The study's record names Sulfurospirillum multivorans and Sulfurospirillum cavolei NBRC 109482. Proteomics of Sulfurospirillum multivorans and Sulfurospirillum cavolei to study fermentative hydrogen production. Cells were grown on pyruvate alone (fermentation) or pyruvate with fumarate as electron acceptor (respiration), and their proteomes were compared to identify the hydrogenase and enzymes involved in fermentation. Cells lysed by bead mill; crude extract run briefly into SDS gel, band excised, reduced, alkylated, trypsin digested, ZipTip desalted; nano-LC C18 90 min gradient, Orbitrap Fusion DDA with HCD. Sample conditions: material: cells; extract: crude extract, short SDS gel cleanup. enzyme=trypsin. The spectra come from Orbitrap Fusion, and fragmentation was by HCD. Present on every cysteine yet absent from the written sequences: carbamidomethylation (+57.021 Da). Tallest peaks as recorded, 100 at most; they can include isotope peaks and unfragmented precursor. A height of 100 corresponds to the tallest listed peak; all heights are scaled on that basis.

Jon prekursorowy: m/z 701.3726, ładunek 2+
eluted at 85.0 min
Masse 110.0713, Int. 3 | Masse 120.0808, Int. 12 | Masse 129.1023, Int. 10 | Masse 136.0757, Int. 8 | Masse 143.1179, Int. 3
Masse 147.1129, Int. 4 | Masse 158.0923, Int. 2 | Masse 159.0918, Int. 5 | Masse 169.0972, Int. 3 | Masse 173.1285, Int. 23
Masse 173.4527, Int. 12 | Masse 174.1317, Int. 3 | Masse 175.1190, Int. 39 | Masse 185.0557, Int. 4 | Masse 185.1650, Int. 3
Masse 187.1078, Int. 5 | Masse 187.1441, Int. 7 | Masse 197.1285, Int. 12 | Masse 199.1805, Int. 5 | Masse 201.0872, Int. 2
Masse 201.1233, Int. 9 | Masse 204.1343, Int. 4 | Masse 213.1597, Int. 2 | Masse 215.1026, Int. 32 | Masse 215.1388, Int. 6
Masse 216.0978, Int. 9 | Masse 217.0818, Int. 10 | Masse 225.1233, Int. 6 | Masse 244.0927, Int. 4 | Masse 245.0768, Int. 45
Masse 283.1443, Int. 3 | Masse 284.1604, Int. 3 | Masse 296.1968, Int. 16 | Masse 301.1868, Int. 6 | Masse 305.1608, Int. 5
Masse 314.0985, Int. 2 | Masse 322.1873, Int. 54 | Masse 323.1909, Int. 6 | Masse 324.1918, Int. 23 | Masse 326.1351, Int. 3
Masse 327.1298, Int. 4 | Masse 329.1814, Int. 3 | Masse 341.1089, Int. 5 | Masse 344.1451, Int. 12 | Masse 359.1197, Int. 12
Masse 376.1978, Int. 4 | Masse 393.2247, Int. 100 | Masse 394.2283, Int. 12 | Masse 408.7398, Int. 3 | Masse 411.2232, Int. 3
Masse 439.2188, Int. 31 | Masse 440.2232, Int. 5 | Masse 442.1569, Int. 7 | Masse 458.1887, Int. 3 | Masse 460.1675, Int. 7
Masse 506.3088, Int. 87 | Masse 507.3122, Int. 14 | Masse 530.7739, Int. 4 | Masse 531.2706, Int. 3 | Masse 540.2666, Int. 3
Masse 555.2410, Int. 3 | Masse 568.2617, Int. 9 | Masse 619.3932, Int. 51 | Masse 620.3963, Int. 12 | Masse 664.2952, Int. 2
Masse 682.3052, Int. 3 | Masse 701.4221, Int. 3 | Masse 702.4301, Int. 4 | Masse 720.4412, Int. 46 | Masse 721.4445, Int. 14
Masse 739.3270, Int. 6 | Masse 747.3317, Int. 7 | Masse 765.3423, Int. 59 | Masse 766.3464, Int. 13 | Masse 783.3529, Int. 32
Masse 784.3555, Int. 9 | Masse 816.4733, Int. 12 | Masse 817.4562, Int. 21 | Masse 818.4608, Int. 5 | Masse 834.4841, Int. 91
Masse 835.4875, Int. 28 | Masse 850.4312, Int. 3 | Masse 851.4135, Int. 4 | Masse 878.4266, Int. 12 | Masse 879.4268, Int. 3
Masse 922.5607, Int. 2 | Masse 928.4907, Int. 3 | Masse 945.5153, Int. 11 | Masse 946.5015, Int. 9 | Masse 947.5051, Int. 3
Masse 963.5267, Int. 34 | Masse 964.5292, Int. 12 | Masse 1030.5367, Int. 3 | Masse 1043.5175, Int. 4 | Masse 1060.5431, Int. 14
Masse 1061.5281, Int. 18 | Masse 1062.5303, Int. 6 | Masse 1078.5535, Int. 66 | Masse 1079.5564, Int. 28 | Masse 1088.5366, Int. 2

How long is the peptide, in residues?
The peptide has 12 residues.

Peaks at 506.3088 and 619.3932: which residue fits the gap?
The two peaks differ by 113.0844; this matches leucine or isoleucine (L/I), residue mass 113.0841.

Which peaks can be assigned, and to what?
393.22 [y3+] | 834.48 [y7+] | 506.31 [y4+] | 1078.55 [y9+] | 765.34 [b7-H2O+] | 322.19 [y2+] | 619.39 [y5+] | 720.44 [y6+] | 245.08 [internal-DE] | 175.12 [y1+] | 963.53 [y8+] | 215.10 [internal-VD] | 783.35 [b7+] | 439.22 [b4+] | 1079.56 [y9+ isotope] | 835.49 [y7+ isotope] | 324.19 [b3+] | 817.46 [y7-NH3+] | 1061.53 [y9-NH3+] | 296.20 [a3+] | 721.44 [y6+ isotope] | 507.31 [y4+ isotope] | 1060.54 [y9-H2O+] | 766.35 [b7-H2O+ isotope] | 964.53 [y8+ isotope] | 394.23 [y3+ isotope] | 620.40 [y5+ isotope] | 120.08 [immonium F] | 359.12 [internal-DEN] | 816.47 [y7-H2O+] | 878.43 [b8-H2O+] | 197.13 [a2+] | 344.15 [internal-VDE] | 945.52 [y8-H2O+] | 217.08 [internal-DE-CO] | 216.10 [internal-NT] | 946.50 [y8-NH3+] | 568.26 [b5+] | 784.36 [b7+ isotope] | 187.14 [internal-TL-CO] | 460.17 [internal-DENT] | 1062.53 [y9-NH3+ isotope] | 225.12 [b2+] | 215.14 [internal-TL] | 323.19 [y2+ isotope] | 305.16 [y2-NH3+] | 341.11 [internal-DEN-H2O] | 187.11 [internal-VD-CO] | 818.46 [y7-NH3+ isotope] | 440.22 [b4+ isotope] | 244.09 [internal-EN] | 376.20 [y3-NH3+] | 530.77 [y9-H2O++] | 879.43 [b8-H2O+ isotope] | 185.17 [internal-LV-CO] | 411.22 [a4+] | 682.31 [b6+] | 531.27 [y9-H2O++ isotope] | 947.51 [y8-NH3+ isotope] | 458.19 [internal-VDEN] | 408.74 [y7-H2O++] | 540.27 [a5+] | 326.14 [internal-VDE-H2O] | 329.18 [internal-NTL] | 213.16 [internal-LV] | 158.09 [y1-NH3+] | 664.30 [b6-H2O+]

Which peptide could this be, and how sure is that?
(pyro)-QLVDENTLLAFR 0.99

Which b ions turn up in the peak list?
b2, b3, b4, b5, b6 and b7.